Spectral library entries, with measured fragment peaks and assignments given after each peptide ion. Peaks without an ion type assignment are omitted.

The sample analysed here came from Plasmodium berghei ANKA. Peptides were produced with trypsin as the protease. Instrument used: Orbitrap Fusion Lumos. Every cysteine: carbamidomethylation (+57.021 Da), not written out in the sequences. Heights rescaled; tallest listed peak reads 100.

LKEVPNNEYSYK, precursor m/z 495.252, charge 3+
129.1024 100 y1-H2O
136.0759 58 immonium Y
147.1130 48 y1
242.1878 20 b2
310.1780 28 y2
326.1483 19 internal PNN
397.2094 66 y3
470.2986 49 b4
560.2721 51 y4
689.3165 20 y5
Confidence in the match: 99%

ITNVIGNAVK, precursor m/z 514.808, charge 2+
129.1024 52 y1-H2O
147.1130 44 y1
187.1447 42 a2
197.1287 30 b2-H2O
215.1395 27 b2
488.2859 41 y5
601.3680 100 y6
814.4811 54 y8
815.4808 55 y8 13C
915.5302 32 y9
Confidence in the match: 99%